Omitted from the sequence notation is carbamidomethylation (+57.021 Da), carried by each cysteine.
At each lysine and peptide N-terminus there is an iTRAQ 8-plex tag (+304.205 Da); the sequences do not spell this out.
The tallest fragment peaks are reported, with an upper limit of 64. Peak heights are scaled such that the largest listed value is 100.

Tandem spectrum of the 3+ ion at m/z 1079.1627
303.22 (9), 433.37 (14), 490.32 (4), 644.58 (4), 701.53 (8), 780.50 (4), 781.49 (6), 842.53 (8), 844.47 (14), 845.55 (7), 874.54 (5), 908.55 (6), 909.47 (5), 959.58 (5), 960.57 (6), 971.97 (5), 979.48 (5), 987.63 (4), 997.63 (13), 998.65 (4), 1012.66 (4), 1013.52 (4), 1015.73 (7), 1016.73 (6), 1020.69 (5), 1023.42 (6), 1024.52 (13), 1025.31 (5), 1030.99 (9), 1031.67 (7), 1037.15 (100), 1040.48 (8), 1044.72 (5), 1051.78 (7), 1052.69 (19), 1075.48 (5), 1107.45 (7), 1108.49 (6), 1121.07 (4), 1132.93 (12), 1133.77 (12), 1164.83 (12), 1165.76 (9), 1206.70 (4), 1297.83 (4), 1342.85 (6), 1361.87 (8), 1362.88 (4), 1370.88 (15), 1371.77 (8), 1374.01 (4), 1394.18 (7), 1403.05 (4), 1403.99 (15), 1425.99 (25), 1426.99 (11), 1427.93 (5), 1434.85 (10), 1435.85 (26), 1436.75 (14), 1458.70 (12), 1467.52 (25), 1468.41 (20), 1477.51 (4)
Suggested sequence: QGPGGPAQAPPYP[Oxidation]GMNRTDDM[Dioxidation]MVPDQR (confidence 0.20); else QGPGGPAQAPPYPGM[Oxidation]NRTDDMM[Dioxidation]VPDQR (confidence 0.10); else QGPGGPAQAPPYPGM[Oxidation]NRTDDM[Dioxidation]MVPDQR (confidence 0.05); else something unlisted (confidence 0.65)
Same sequence; the site is what is uncertain.
Observed mass: 3234.466 Da
What each peak is (best match): 303.22 [y2], 433.37 [b1], 490.32 [b2], 644.58 [b4], 701.53 [b5], 780.50 [b6-H2O], 781.49 [b6-NH3], 908.55 [y7], 987.63 [y16++], 997.63 [b8], 998.65 [b8 isotope], 1023.42 [y8], 1164.83 [b20++], 1374.01 [y25++], 1425.99 [b12], 1426.99 [b12 isotope], 1467.52 [b25++]

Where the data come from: Sample: Rattus rattus. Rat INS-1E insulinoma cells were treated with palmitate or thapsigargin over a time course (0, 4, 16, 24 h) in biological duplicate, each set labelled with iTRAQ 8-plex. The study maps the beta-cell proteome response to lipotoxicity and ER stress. Sample details: material: INS-1E insulinoma cells; strain: INS-1E. Protease for the digest: trypsin. Acquisition: CID on LTQ Orbitrap Velos. MS2 resolution: low (0.5 m/z tolerance).